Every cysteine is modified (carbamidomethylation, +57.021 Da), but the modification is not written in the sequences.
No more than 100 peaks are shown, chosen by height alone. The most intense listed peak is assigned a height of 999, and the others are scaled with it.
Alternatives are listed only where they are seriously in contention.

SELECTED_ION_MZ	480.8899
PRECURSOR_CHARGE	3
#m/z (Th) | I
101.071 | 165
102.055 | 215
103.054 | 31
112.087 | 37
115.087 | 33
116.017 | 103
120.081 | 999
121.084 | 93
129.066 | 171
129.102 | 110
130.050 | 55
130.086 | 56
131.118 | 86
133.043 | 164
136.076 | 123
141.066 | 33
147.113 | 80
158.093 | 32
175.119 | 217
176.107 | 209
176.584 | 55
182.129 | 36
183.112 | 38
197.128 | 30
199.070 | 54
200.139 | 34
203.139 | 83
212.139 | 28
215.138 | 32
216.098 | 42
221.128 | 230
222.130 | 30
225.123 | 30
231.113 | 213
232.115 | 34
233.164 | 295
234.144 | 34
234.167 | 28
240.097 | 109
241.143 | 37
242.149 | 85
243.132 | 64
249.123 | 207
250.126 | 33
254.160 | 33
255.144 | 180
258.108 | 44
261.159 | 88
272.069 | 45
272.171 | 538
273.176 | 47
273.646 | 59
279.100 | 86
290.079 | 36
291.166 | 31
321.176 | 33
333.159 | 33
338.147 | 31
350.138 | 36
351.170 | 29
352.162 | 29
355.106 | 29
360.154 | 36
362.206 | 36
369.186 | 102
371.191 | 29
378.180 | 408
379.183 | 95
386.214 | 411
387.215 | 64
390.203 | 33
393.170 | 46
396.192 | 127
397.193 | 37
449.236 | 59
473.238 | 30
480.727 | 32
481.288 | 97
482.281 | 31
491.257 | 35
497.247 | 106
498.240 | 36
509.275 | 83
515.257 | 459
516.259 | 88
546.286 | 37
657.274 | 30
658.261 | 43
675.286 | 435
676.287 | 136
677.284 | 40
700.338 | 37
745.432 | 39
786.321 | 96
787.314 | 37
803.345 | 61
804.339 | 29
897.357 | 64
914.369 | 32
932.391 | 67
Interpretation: FTFIEQCENPR (firm, 99%)
Monoisotopic mass: 1439.6503 Da; Mass error: -1.7 ppm; Intensity explained: 75%; Observed mass: 1439.648 Da; Residues whose order the peaks leave open: F1-T2
Assigned peaks: 101.071 = imm Q, 102.055 = imm E, 112.087 = imm R-NH3, 120.081 = imm F, 121.084 = imm F iso1, 133.043 = imm C(cam), 158.093 = y(1)-NH3, 175.119 = y(1), 215.138 = internal IE-CO, 221.128 = a(2), 222.130 = a(2) iso1, 225.123 = internal IE-H2O, 231.113 = b(2)-H2O, 232.115 = b(2)-H2O iso1, 233.164 = internal FI-CO, 234.167 = internal FI-CO iso1, 240.097 = internal EQ-H2O, 243.132 = internal IE, 249.123 = b(2), 250.126 = b(2) iso1, 254.160 = y(2)-H2O, 255.144 = y(2)-NH3, 258.108 = internal EQ, 261.159 = internal FI, 272.069 = internal CE-H2O, 272.171 = y(2), 273.176 = y(2) iso1, 290.079 = internal CE, 338.147 = y(5)++, 362.206 = internal TFI, 369.186 = y(3)-NH3, 371.191 = internal IEQ, 378.180 = b(3)-H2O, 379.183 = b(3)-H2O iso1, 386.214 = y(3), 387.215 = y(3) iso1, 390.203 = internal FIE, 393.170 = y(6)-H2O++, 396.192 = b(3), 397.193 = b(3) iso1, 491.257 = internal TFIE, 497.247 = y(4)-H2O, 509.275 = b(4), 515.257 = y(4), 516.259 = y(4) iso1, 657.274 = y(5)-H2O, 658.261 = y(5)-NH3, 675.286 = y(5), 676.287 = y(5) iso1, 677.284 = y(5) iso2, 786.321 = y(6)-NH3, 787.314 = y(6)-NH3 iso1, 803.345 = y(6), 804.339 = y(6) iso1, 914.369 = y(7)-H2O, 932.391 = y(7)

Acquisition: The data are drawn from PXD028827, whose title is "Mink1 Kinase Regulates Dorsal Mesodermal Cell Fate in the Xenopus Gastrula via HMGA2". The sample originates from Xenopus tropicalis. The sample: material: whole embryo lysate, soluble fraction; genotype: wild type; treatment: uninjected control; time: stage 12. Spectra were acquired on LTQ Orbitrap Elite.